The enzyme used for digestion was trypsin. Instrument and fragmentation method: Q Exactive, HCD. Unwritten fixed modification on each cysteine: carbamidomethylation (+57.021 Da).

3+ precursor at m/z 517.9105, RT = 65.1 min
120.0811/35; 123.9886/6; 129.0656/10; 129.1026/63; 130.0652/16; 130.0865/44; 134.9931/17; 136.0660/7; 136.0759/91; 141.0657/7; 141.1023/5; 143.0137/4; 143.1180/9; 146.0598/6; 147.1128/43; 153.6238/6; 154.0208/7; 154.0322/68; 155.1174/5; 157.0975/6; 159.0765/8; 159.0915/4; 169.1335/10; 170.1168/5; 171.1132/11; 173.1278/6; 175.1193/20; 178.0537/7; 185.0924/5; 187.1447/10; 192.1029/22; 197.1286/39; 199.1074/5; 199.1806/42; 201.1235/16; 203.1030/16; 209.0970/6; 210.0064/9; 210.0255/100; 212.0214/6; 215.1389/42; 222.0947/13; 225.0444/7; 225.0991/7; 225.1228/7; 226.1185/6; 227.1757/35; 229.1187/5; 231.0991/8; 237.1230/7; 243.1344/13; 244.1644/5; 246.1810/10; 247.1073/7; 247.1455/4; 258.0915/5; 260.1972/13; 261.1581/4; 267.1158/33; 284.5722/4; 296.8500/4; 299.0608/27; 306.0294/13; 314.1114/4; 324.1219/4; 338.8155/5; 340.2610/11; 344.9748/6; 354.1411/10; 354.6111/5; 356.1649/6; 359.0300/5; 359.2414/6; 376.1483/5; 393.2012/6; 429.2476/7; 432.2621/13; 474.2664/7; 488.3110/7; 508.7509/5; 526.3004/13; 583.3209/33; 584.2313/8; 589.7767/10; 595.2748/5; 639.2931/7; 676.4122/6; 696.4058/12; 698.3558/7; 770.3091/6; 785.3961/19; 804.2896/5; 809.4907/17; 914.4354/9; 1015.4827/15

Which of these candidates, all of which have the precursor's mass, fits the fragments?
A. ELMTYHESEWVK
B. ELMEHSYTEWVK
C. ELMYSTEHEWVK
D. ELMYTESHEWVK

D = ELMYTESHEWVK.

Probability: 99%
Assigned peaks: 136.08 (Imm-Y); 129.10 (y1-H2O); 130.09 (y1-NH3); 147.11 (y1); 215.14 (a2); 785.40 (y6); 1015.48 (y8); 243.13 (b2); 432.26 (y3); 246.18 (y2); 354.14 (int(ESH)); 589.78 (y9(2+)); 914.44 (y7); 225.12 (b2-H2O); 698.36 (y5); 356.16 (b3-H2O); 393.20 (y6(2+)); 159.09 (Imm-W)